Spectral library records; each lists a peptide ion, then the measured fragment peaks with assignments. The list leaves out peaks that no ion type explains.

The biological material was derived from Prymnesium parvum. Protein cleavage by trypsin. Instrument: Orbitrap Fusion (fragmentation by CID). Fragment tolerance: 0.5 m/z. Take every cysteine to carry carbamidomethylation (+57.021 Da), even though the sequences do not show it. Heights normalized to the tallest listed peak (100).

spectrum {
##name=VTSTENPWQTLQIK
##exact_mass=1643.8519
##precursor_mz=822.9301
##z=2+
m/z=260.24, intensity=9.0, annotation=y2 or a3
m/z=371.28, intensity=11.8, annotation=b4-H2O or y3-NH3
m/z=500.20, intensity=10.1, annotation=b5-H2O
m/z=501.43, intensity=17.1, annotation=y4
m/z=518.32, intensity=9.0, annotation=b5
m/z=602.46, intensity=34.3, annotation=y5
m/z=615.28, intensity=12.5, annotation=b6-NH3
m/z=632.27, intensity=30.1, annotation=b6
m/z=679.35, intensity=20.5, annotation=y11²⁺
m/z=722.89, intensity=23.2, annotation=y12²⁺
m/z=813.90, intensity=38.7, annotation=p-H2O²⁺
m/z=897.58, intensity=6.6, annotation=b8-H2O
m/z=898.65, intensity=7.2, annotation=y7-H2O
m/z=916.64, intensity=6.7, annotation=y7
m/z=1013.61, intensity=100.0, annotation=y8
m/z=1043.55, intensity=9.3, annotation=b9
m/z=1127.67, intensity=66.6, annotation=y9
m/z=1257.70, intensity=16.3, annotation=b11
m/z=1385.82, intensity=11.8, annotation=b12
m/z=1444.68, intensity=6.1, annotation=y12
m/z=1498.73, intensity=16.2, annotation=b13
}
ID confidence: 0.99

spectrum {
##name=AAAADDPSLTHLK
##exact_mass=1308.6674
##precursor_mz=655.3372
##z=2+
m/z=214.15, intensity=6.3, annotation=b3
m/z=285.11, intensity=2.6, annotation=b4
m/z=397.24, intensity=4.7, annotation=y3
m/z=398.25, intensity=1.0, annotation=y3 M+1
m/z=487.21, intensity=2.1, annotation=a6
m/z=548.82, intensity=100.0, annotation=y10²⁺
m/z=646.34, intensity=16.0, annotation=p-H2O²⁺
m/z=698.48, intensity=8.8, annotation=y6
m/z=1078.59, intensity=2.5, annotation=y10-H2O
m/z=1096.63, intensity=43.2, annotation=y10
m/z=1097.60, intensity=2.3, annotation=y10 M+1
m/z=1163.64, intensity=1.3, annotation=b12
}
ID confidence: 0.99

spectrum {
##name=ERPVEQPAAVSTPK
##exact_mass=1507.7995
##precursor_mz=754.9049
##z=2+
m/z=244.23, intensity=52.1, annotation=y2
m/z=269.14, intensity=18.5, annotation=b2-NH3
m/z=286.11, intensity=20.7, annotation=b2
m/z=432.34, intensity=16.9, annotation=y4
m/z=611.34, intensity=20.3, annotation=b5
m/z=690.57, intensity=63.4, annotation=y13²⁺
m/z=711.37, intensity=37.1, annotation=a6
m/z=745.95, intensity=100.0, annotation=p-H2O²⁺
m/z=898.48, intensity=13.7, annotation=y9
m/z=1059.67, intensity=13.5, annotation=b10-H2O
m/z=1077.63, intensity=47.4, annotation=b10
m/z=1247.62, intensity=23.3, annotation=b12-H2O
m/z=1248.65, intensity=24.3, annotation=b12-NH3
m/z=1265.68, intensity=78.1, annotation=b12
}
ID confidence: 0.99

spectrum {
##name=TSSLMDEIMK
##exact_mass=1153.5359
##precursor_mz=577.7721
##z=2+
m/z=189.04, intensity=9.5, annotation=b2
m/z=278.16, intensity=6.6, annotation=y2
m/z=361.25, intensity=5.2, annotation=a4
m/z=520.22, intensity=11.4, annotation=b5 or y4
m/z=568.74, intensity=100.0, annotation=p-H2O²⁺
m/z=635.38, intensity=20.6, annotation=y5 or b6
m/z=766.34, intensity=50.3, annotation=y6
m/z=879.51, intensity=19.4, annotation=y7
m/z=966.50, intensity=68.0, annotation=y8
m/z=1008.35, intensity=8.5, annotation=b9
}
ID confidence: 0.99